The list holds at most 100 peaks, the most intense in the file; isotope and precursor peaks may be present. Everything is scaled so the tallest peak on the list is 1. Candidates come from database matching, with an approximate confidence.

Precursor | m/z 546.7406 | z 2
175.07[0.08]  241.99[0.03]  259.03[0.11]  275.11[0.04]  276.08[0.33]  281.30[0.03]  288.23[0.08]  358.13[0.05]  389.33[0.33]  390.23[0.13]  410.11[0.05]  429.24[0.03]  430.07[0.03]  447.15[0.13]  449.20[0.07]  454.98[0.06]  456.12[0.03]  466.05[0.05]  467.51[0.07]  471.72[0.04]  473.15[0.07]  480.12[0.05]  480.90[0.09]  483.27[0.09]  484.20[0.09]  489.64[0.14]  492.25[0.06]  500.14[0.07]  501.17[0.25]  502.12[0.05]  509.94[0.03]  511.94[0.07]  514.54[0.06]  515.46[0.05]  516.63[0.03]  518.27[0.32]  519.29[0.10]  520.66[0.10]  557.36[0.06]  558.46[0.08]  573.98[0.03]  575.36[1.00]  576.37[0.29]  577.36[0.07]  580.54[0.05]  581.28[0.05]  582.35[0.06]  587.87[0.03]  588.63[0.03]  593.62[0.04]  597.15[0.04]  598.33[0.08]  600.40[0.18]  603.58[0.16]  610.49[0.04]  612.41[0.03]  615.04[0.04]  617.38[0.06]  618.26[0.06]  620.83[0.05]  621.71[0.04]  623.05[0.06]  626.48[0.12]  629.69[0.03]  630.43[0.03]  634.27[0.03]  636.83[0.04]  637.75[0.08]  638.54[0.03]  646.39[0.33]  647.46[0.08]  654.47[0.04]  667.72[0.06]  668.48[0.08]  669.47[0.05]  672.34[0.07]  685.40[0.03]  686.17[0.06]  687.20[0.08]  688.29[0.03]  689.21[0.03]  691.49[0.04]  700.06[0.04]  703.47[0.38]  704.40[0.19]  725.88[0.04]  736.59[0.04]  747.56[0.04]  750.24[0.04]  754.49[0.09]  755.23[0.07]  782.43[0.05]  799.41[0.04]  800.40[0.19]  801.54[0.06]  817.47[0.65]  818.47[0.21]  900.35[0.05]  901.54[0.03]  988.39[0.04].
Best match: DC(+57.02)NGAGETIR (99%)
Modified residues: carbamidomethylation on C2
Calculated monoisotopic mass: 1091.4666 Da
Precursor error: +0.1 ppm
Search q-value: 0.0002
Taxon: Schizosaccharomyces pombe
Neutral mass: 1091.467 Da
Order not fixed by the main ion series: D1-C2, G6-E7, I9-R10
Peak annotations: 575.36 = y5 | 817.47 = y8 | 703.47 = y7 | 276.08 = b2 | 389.33 = y3 | 646.39 = y6 | 518.27 = b5 or y4 | 576.37 = y5+i | 501.17 = b5-NH3 | 818.47 = y8+i | 800.40 = y8-NH3 | 704.40 = y7+i | 447.15 = b4 | 288.23 = y2 | 687.20 = b7-NH3 | 647.46 = y6+i | 801.54 = y8-NH3+i | 900.35 = b9-H2O | 502.12 = b5-NH3+i | 430.07 = b4-NH3 | 685.40 = y7-H2O | 901.54 = b9-H2O+i | 688.29 = b7-NH3+i | 429.24 = b4-H2O

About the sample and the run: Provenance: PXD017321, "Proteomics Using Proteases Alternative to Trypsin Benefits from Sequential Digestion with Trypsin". The analysed material came from Schizosaccharomyces pombe OY26. Cells lysed in RIPA with protease inhibitors, short in-gel run on 4-12% Bis-Tris gel, reduction/alkylation, in-gel digestion (AspN or GluC, 16 h), C18 StageTip desalting; nanoLC C18 110 min gradient, Orbitrap Elite, top-20 CID in ion trap. Recorded for this sample: strain: oy26; material: whole cell lysate; extract: in-gel digest with AspN. Proteins were digested with Asp-N. Data were collected with CID fragmentation on LTQ Orbitrap Elite. Fragments were measured at unit resolution, so match them within 0.5 m/z.